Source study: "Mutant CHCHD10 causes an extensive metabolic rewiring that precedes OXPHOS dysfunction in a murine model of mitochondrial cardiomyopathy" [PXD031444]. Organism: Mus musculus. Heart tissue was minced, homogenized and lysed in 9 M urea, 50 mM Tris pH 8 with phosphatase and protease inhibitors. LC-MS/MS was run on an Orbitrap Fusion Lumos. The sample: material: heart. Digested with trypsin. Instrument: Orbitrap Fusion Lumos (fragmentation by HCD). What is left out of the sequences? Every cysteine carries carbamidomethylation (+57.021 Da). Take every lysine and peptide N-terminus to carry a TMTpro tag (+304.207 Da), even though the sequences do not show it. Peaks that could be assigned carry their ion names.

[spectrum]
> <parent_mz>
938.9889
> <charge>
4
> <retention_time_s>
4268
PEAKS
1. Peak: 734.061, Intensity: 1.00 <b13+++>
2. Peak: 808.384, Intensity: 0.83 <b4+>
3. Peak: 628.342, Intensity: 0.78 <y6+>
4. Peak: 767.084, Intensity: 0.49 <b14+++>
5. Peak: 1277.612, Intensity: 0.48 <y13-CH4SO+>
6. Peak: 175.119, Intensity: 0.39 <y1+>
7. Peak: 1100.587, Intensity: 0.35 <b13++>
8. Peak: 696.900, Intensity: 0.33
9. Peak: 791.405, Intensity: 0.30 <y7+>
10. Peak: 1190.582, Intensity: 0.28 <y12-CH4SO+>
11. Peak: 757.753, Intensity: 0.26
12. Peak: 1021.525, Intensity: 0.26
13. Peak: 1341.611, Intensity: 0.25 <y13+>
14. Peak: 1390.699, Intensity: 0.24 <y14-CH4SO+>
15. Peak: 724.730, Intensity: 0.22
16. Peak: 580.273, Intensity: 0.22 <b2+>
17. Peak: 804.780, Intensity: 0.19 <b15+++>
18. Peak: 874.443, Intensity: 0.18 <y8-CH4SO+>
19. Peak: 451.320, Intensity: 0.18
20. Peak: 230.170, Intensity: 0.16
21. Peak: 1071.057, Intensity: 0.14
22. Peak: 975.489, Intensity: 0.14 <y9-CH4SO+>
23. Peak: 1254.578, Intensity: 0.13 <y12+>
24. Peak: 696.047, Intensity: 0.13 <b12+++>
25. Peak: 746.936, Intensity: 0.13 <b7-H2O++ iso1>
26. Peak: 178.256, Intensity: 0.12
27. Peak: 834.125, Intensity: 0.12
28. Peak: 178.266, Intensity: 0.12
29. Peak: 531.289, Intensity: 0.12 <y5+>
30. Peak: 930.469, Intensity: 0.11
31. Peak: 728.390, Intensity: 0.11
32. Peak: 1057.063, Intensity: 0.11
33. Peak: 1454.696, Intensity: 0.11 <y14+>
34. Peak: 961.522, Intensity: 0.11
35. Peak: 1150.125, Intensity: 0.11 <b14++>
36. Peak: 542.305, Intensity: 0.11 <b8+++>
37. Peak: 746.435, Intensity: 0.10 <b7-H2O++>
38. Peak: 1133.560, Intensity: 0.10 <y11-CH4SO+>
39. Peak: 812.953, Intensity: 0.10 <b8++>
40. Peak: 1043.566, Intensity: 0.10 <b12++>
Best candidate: CDIDIRKDLYANNVLSGGTTM(+15.99)YPGIADR
ID confidence: probable
PTMs: oxidation on M21 | Chemical formula: C149[13C]14H264N40[15N]4O52S2 | Mass error: +2.8 ppm | Matched intensity: 76% | Backbone bonds with an ion: 12 of 27 | Measured neutral mass: 3751.926 Da | Stretches of unproven order: C1-D2, I3-D4, I5-D8, L9-N12, G17-M21, G24-D27